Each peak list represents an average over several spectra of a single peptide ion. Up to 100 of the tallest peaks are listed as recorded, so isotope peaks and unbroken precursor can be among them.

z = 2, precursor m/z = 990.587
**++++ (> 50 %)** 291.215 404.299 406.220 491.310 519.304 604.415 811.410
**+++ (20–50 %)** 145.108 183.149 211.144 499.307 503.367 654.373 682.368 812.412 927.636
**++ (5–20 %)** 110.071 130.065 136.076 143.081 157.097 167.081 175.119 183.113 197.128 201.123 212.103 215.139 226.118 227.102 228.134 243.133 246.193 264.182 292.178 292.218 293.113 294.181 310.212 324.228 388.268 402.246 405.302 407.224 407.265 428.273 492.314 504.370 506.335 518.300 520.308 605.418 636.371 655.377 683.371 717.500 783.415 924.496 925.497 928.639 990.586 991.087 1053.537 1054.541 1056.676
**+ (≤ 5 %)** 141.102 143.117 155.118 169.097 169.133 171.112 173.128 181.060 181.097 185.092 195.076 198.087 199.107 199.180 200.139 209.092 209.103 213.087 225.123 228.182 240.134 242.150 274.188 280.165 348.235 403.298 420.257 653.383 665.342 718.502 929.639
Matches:
1. (+144.10)-FNLYEIEPLITVLK(+144.10) [99%]
Modifications: an iTRAQ 4-plex tag on the N-terminus and an iTRAQ 4-plex tag on K14
Formula: C90[13C]6H154N18[15N]2O24
Intensity explained: 81%
Residues the ladder does not order: P8-L9
Ion assignments: Y immonium 136.08; whole tag 145.11; internal-TV-CO 173.13; internal-TV-H2O 183.11; internal-PL-CO 183.15; internal-IT-H2O 197.13; internal-EP-CO 199.11; internal-NL-CO 200.14; internal-TV 201.12; internal-EP-H2O 209.09; internal-PL 211.14; internal-IT 215.14; internal-EI-H2O 225.12; internal-EP 227.10; internal-NL 228.13; internal-EI 243.13; a(1) 264.18; y(1)-NH3 274.19; y(1) 291.22; b(1) 292.18; y(1) M+1 292.22; internal-YE 293.11; internal-PLI 324.23; y(2) 404.30; y(2) M+1 405.30; b(2) 406.22; b(2) M+1 407.22; a(3) 491.31; a(3) M+1 492.31; y(3) 503.37; y(3) M+1 504.37; b(3) 519.30; b(3) M+1 520.31; y(4) 604.42; y(4) M+1 605.42; a(4) 654.37; a(4) M+1 655.38; b(4)-NH3 665.34; b(4) 682.37; b(4) M+1 683.37; y(5) 717.50; y(5) M+1 718.50; a(5) 783.42; b(5) 811.41; b(5) M+1 812.41; b(6) 924.50; b(6) M+1 925.50; y(7) 927.64; y(7) M+1 928.64; y(7) M+2 929.64; prec^2+ 990.59; prec^2+ M+1 991.09; b(7) 1053.54; b(7) M+1 1054.54; y(8) 1056.68

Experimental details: The origin of the sample is Plasmodium falciparum. MS2 fragmentation method: HCD.